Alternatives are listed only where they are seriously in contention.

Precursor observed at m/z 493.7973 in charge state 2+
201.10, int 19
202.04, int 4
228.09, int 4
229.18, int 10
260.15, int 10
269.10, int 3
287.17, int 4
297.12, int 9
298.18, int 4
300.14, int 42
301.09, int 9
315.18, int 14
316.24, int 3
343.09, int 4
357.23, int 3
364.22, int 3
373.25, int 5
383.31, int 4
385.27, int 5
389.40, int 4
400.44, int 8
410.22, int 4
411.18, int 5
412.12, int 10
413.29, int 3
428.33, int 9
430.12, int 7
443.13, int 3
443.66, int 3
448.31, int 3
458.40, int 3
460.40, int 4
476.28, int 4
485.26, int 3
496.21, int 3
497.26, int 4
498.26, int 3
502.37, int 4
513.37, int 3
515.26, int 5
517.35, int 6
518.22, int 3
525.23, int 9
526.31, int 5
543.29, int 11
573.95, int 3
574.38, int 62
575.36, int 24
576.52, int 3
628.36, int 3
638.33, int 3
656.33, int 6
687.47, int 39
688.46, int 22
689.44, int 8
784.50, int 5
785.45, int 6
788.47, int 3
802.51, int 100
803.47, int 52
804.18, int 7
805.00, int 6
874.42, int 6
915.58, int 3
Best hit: ALDIGGSLIK
ID confidence: confident
Other possibilities: none in contention
Mods: none
Elemental formula: C44H79N11O14
Mass error: -0.8 ppm
Matched intensity: 60%
Bonds covered: 8 of 9
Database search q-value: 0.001
Neutral mass: 985.580 Da
Cleavage: one end was not made by the enzyme
Ions assigned:
260.15	y2
300.14	b3
373.25	y3
385.27	a4
413.29	b4
460.40	y4
517.35	y5
574.38	y6
575.36	y6 isotope
687.47	y7
688.46	y7 isotope
784.50	y8-H2O
785.45	y8-NH3
802.51	y8
803.47	y8 isotope
915.58	y9

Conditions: The sample comes from Arabidopsis thaliana. The sample: genotype: DCS5 overexpression (YFP tag); treatment: immunoprecipitation bait DCS5 (YFP tag). Digestion enzyme: trypsin. Mass spectrometer: Orbitrap Fusion. Fragmentation method: HCD. Fragments were measured at unit resolution, so match them within 0.5 m/z.